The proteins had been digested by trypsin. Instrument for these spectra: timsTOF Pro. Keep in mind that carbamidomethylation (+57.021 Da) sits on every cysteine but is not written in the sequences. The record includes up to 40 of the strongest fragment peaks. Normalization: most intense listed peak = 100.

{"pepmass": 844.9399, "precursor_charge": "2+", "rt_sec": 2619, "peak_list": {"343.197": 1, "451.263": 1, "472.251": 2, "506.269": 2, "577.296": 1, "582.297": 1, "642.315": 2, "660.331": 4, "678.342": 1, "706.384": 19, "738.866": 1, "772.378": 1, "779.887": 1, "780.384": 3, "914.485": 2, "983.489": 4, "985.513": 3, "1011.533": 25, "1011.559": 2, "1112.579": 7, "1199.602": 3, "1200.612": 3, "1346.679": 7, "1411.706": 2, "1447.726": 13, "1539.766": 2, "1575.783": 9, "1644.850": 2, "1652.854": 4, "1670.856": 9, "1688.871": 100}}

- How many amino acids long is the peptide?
  Residue count: 15.

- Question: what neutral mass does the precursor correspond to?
  Result 1687.865 Da; calc: (m/z − 1.00728) × 2.

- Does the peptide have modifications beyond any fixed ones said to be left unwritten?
  No, none.

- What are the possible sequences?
  IQTFSTPAHPSALYR
Reliability: confident

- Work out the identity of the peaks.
  343.197: b3
451.263: y3
472.251: b4-H2O
506.269: y9²⁺
577.296: b5
660.331: b6-H2O
678.342: b6
706.384: y6
779.887: y14-NH3²⁺
914.485: y8
983.489: b9
1011.533: y9
1112.579: y10
1199.602: y11
1200.612: y11 13C
1346.679: y12
1447.726: y13
1575.783: y14
1688.871: precursor

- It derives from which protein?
  Galectin-3-binding protein A-like (LOC113047550, A0A6P6JXY7, Carassius auratus), residues 481 to 495 (other genes whose proteins hold it: 2).

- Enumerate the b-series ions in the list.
  b3, b5, b6 and b9.

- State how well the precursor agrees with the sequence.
  That is an error of -1.8 ppm, since the calculated m/z is 844.9414.

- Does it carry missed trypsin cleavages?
  There are none.